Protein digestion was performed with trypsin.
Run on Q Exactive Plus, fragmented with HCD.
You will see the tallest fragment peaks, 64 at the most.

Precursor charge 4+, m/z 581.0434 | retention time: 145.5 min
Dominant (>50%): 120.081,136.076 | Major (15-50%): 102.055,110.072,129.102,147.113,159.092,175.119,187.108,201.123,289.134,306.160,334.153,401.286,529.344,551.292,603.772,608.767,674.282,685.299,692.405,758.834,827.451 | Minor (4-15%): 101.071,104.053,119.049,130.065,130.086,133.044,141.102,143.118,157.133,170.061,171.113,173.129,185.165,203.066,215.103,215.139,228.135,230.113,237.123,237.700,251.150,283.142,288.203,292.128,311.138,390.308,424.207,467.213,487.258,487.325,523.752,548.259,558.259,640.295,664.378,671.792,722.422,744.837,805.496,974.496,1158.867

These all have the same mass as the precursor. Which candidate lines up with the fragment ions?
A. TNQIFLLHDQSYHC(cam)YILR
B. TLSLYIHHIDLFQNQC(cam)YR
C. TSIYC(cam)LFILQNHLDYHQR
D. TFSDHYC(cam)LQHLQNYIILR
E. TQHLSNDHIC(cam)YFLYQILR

E, sequence TQHLSNDHIC(cam)YFLYQILR.

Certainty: confident
Annotated peaks: 175.119 y1; 288.203 y2; 401.286 y3; 529.344 y4; 692.405 y5; 805.496 y6; 230.113 b2; 467.213 b8++; 523.752 b9++; 603.772 b10++; 685.299 b11++; 758.834 b12++; 173.129 int LS-CO; 201.123 int LS; 251.150 int HL; 283.142 int YF-CO; 292.128 int YQ; 311.138 int YF; 101.071 imm. Q; 110.072 imm. H; 120.081 imm. F; 133.044 imm. C(cam); 136.076 imm. Y